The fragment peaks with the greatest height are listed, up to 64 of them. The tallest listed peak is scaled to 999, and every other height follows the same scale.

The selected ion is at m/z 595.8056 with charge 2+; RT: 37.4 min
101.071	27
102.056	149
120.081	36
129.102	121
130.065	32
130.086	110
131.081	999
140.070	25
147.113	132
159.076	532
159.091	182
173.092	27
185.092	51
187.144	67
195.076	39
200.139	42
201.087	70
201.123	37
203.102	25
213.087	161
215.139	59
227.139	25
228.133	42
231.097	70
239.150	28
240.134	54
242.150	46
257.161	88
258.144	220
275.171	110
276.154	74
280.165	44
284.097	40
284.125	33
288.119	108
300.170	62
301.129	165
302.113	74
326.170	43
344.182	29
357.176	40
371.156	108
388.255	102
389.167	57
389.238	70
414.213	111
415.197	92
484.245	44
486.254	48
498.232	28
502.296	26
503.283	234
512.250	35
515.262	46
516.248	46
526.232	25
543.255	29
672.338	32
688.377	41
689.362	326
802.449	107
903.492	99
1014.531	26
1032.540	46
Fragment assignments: y1 +K 147.11 | y2 +Q 275.17 | y3 +I 388.26 | y4 +N[Deamidated] 503.28 | y5 +W 689.36 | y6 +L 802.45 | y7 +T 903.49 | y8 +E 1032.54 | b2 +SA 159.08 | b3 +E 288.12 | b4 +T 389.17 | y1-H2O 129.10 | y1-NH3 130.09 | y2-H2O 257.16 | y2-NH3 258.14 | y4-NH3 486.25 | y5-NH3 672.34 | y8-H2O 1014.53 | b4-H2O 371.16 | b5-H2O 484.25 | a2 131.08 | internal AE-CO 173.09 | internal TL-CO 187.14 | internal AE 201.09 | internal ET-CO 203.10 | internal ET-H2O 213.09 | internal TL 215.14 | internal ET 231.10 | internal IQ 242.15 | internal LW 300.17 | internal WN[Deamidated] 302.11 | internal ETL-H2O 326.17 | internal ETL 344.18 | internal N[Deamidated]IQ 357.18 | internal LWN[Deamidated] 415.20 | internal TLWN[Deamidated] 516.25 | internal WN[Deamidated]IQ 543.26 | Imm-Q 101.07 | Imm-E 102.06 | Imm-W 159.09
Rank 1: SAETLWN[Deamidated]IQK
Match confidence: 0.75
Could also be: SAETLWNIQ[Deamidated]K 0.20
The doubt is over which residue is modified.
Source protein: L-lactate dehydrogenase C chain (LDHC, P07864) | Residues: 319-328

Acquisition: The material is from Homo sapiens. Sample details: material: ejaculated spermatozoa. Digestion: trypsin. For these spectra the fragmentation method was HCD.